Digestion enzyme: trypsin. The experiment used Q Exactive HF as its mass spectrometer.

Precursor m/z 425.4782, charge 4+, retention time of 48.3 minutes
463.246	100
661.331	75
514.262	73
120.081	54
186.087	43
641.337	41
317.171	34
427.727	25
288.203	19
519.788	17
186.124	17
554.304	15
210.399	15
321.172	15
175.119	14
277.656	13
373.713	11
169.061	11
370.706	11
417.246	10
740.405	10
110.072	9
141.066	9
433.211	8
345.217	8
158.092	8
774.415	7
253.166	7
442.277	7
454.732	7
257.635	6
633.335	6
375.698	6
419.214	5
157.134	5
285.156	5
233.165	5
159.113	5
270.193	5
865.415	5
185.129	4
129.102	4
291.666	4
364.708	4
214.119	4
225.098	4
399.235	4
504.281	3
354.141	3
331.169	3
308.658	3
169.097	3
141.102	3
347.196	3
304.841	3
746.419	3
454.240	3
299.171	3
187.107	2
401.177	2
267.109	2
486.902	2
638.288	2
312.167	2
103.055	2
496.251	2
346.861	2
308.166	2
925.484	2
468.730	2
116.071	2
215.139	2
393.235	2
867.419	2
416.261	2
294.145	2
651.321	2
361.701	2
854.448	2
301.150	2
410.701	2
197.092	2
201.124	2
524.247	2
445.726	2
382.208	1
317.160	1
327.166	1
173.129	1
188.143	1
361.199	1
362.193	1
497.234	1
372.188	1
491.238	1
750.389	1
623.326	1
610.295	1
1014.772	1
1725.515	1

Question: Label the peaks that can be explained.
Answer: 175.119 y1 +R | 288.203 y2 +L | 417.246 y3 +E | 554.304 y4 +H | 277.656 y4(2+) | 641.337 y5 +S | 321.172 y5(2+) | 740.405 y6 +V | 370.706 y6(2+) | 854.448 y7 +N | 427.727 y7(2+) | 925.484 y8 +A | 463.246 y8(2+) | 519.788 y9(2+) +I | 346.861 y9(3+) | 270.193 b2 +LR | 399.235 b3 +E | 514.262 b4 +D | 257.635 b4(2+) | 661.331 b5 +F | 331.169 b5(2+) | 774.415 b6 +I | 158.092 y1-NH3 | 623.326 y5-H2O | 312.167 y5-H2O(2+) | 361.701 y6-H2O(2+) | 362.193 y6-NH3(2+) | 419.214 y7-NH3(2+) | 454.240 y8-H2O(2+) | 454.732 y8-NH3(2+) | 253.166 b2-NH3 | 382.208 b3-NH3 | 496.251 b4-H2O | 497.234 b4-NH3 | 633.335 a5 | 746.419 a6 | 157.134 IA-CO internal | 159.113 VS-CO internal | 169.097 VS-H2O internal | 185.129 IA internal | 186.087 AN internal | 186.124 NV-CO internal | 187.107 VS internal | 214.119 NV internal | 225.098 SH internal | 267.109 HE internal | 285.156 ANV internal | 299.171 IAN internal | 301.150 NVS internal | 354.141 SHE internal | 372.188 ANVS internal | 401.177 RED internal | 110.072 imm(H) | 120.081 imm(F)

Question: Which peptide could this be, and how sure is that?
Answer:
1) LREDFIANVSHELR	0.99

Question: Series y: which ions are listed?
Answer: y1, y2, y3, y4, y5, y6, y7, y8 and y9.